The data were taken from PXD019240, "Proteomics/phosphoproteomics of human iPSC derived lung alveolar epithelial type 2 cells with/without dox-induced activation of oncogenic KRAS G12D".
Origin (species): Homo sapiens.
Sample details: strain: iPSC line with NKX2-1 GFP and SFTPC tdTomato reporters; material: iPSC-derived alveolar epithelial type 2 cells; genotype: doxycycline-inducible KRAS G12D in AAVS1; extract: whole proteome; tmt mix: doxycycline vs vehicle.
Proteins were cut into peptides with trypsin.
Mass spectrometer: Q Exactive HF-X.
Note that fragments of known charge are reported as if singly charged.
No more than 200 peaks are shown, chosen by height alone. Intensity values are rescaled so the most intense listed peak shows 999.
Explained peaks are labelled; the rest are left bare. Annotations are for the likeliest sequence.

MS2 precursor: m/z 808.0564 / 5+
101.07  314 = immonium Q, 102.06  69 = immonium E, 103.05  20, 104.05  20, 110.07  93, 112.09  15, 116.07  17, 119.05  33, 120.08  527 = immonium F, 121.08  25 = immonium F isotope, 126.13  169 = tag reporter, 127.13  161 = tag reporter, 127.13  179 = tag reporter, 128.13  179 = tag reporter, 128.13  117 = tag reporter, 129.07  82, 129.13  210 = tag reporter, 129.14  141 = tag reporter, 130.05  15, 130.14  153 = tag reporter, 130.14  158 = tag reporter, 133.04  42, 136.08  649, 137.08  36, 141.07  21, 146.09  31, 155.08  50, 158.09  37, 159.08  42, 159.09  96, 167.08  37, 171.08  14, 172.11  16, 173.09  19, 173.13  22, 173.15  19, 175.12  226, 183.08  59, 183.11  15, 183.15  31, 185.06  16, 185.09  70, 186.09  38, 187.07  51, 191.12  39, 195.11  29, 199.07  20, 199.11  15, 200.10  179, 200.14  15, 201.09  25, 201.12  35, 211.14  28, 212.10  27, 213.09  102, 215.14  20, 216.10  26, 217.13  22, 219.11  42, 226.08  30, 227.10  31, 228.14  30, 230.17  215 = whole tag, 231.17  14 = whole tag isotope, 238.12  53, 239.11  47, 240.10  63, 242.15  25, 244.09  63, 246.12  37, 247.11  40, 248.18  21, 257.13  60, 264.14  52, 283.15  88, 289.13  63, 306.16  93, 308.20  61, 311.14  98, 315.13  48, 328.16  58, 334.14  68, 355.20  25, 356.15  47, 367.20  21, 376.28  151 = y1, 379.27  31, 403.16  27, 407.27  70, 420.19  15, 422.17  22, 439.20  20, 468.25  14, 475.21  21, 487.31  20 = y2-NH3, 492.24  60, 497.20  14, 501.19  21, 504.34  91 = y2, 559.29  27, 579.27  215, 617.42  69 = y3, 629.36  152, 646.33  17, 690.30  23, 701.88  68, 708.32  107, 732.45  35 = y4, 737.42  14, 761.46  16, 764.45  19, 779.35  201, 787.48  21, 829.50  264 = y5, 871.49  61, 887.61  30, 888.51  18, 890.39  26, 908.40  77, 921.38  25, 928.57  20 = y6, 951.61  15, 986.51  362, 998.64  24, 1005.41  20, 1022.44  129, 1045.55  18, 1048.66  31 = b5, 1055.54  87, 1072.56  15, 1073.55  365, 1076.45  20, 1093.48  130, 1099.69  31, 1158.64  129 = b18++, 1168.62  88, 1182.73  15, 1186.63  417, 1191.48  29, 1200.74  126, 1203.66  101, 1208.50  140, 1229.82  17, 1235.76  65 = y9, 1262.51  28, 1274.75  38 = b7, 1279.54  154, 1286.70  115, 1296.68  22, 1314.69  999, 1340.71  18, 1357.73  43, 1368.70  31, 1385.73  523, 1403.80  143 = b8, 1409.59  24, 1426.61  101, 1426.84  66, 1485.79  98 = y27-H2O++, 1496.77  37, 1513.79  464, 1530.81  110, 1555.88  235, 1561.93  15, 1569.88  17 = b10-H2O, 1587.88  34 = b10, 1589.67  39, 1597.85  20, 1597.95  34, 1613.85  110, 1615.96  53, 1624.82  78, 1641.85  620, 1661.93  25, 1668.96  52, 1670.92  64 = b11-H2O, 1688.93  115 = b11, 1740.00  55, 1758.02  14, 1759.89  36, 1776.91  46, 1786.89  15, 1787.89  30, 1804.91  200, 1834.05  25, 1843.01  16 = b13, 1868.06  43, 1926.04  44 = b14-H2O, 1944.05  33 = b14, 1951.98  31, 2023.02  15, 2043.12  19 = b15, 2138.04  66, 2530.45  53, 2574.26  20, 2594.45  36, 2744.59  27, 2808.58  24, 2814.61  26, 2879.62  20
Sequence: [TMT6plex]-FLNK[TMT6plex]SPEEPSTPGTVVSSPSISTPPIVPDIQK[TMT6plex] (confidence 90%)
PTMs: a TMT 6/10/11-plex tag on the N-terminus, a TMT 6/10/11-plex tag on K4 and a TMT 6/10/11-plex tag on K32 | Monoisotopic mass: 4035.2388 Da | Mass error: +1.7 ppm | Explained intensity: 25% | Backbone bonds with an ion: 16 of 31 | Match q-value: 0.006 | Protein match: Pre-mRNA cleavage complex 2 protein Pcf11 (PCF11, O94913) | Protein's organism: Homo sapiens | Order not shown by the fragments: F1-S5, P6-E7, P9-S10, P12-G13, V16-S18, P19-T23, P24-I26